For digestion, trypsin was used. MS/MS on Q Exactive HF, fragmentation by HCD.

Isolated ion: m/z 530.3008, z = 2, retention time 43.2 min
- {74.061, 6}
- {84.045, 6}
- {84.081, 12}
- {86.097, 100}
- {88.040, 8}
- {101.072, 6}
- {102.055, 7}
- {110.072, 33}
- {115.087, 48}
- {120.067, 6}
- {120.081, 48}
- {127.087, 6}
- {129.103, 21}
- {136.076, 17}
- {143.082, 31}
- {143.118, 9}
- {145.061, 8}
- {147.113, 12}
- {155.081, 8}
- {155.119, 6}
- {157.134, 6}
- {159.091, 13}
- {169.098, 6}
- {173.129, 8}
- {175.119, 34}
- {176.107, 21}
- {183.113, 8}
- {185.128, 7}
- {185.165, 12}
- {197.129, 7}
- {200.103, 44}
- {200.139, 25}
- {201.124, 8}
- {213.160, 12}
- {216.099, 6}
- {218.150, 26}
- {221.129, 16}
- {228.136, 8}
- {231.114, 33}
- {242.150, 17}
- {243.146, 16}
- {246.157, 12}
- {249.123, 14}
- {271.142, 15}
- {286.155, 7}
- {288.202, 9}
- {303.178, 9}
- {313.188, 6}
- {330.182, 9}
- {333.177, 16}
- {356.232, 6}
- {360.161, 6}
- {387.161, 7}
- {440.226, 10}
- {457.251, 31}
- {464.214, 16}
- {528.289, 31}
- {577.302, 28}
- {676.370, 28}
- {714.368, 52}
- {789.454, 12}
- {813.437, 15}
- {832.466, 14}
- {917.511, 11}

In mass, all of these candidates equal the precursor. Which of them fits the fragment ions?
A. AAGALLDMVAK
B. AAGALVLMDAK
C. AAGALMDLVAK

AAGALVLMDAK, candidate B.

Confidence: 99%
Peak identities: 86.097: immonium L/I, 115.087: a2, 200.103: b3, 143.082: b2, 577.302: y5, 676.370: y6, 218.150: y2, 200.139: y2-H2O, 129.103: y1-H2O, 242.150: internal GAL, 243.146: a4, 333.177: y3, 464.214: y4, 271.142: b4, 147.113: y1, 789.454: y7, 84.081: immonium K-NH3, 917.511: y9, 201.124: y2-NH3, 88.040: immonium D, 313.188: internal AGAL, 360.161: internal LMD
Apparently also in the isolation window: FTVWAPNAR [z=2] - 175.119: y1, 246.157: y2, 249.123: b2, 457.251: y4, 528.289: y5, 714.368: y6, 813.437: y7